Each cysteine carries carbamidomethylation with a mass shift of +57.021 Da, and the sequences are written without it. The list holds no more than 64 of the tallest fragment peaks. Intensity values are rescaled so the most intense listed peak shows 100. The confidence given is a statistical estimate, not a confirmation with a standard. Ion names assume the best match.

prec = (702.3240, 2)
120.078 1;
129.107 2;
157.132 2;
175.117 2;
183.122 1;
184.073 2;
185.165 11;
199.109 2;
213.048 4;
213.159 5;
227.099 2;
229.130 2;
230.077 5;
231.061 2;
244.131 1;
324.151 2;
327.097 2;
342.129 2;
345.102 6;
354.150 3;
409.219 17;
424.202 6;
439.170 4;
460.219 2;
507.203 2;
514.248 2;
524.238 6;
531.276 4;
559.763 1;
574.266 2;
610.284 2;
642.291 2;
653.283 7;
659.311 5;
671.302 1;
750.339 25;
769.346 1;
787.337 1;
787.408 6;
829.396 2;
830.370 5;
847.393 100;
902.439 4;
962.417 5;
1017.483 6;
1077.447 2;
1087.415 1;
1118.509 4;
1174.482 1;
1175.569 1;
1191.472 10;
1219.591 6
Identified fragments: 175.12 [y1 +R] | 409.22 [y3 +YA] | 524.24 [y4 +D] | 653.28 [y5 +E] | 750.34 [y6 +P] | 847.39 [y7 +P] | 424.20 [y7^2] | 962.42 [y8 +D] | 1077.45 [y9 +D] | 1191.47 [y10 +N] | 213.16 [b2 +IV] | 229.13 [y2-NH3] | 830.37 [y7-NH3] | 185.17 [a2] | 230.08 [internal ND] | 231.06 [internal DD] | 342.13 [internal PED] | 345.10 [internal NDD]
Candidate: IVNDDPPEDYAR, 99%
Mods: none; Molecular formula: C60H90N16O23; Calculated monoisotopic mass: 1402.6365 Da; Error: -2.2 ppm; Backbone bonds with an ion: 9 of 11; Measured neutral mass: 1402.633 Da; Order not shown by the fragments: I1-V2, Y10-A11

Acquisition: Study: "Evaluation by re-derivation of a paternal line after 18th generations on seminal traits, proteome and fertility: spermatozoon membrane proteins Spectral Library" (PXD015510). The sample is from Oryctolagus cuniculus cuniculus. Sample conditions: strain: paternal line R; material: spermatozoa. The sample was digested using trypsin. Mass spectrometer: TripleTOF 5600.